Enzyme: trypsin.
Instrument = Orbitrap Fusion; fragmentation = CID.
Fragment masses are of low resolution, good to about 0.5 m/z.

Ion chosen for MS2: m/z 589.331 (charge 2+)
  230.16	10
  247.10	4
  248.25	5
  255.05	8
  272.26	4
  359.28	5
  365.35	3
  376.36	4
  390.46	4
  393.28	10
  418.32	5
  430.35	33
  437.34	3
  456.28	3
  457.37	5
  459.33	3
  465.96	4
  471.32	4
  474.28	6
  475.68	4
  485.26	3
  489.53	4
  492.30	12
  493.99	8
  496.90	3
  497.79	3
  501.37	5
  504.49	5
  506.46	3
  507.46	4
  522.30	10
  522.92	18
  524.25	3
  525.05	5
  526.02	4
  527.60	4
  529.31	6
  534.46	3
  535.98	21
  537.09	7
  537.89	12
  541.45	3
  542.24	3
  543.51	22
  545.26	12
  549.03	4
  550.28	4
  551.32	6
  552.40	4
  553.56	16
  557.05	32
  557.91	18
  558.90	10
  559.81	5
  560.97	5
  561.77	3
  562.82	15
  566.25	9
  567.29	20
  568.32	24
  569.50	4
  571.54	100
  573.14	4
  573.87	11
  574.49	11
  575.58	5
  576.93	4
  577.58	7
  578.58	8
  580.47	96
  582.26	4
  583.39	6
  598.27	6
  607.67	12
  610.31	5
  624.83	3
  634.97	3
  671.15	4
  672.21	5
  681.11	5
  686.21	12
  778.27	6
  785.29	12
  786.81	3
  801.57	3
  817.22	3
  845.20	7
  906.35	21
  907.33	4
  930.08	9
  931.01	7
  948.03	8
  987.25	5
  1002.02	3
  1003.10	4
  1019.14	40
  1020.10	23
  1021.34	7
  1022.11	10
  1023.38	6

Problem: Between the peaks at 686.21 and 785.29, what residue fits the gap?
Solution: The difference is 99.08, which corresponds to valine (V), residue mass 99.07.

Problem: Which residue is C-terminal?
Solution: Residue: arginine (R).

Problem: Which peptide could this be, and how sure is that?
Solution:
#1 (tmt)-YVSQAQPR	0.95

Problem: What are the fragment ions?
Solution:
| m/z | ion |
|---|---|
| 255.05 | y2-NH3+ |
| 393.28 | y7++ or b1+ |
| 474.28 | b2-H2O+ |
| 492.30 | b2+ |
| 551.32 | a3+ |
| 580.47 | precursor-H2O++ |
| 686.21 | y6+ |
| 778.27 | b5+ |
| 785.29 | y7+ |
| 906.35 | b6+ |
| 907.33 | b6+ 13C |

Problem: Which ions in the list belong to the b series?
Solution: b2, b5 and b6.

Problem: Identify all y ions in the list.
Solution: y6 and y7.

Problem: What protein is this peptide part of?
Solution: Urocortin-3 (UCN3, Q969E3), residues 97 to 104.

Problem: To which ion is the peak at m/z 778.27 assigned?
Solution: Assignment for m/z 778.27: b5+, i.e. the first 5 residues (YVSQA), charge 1+.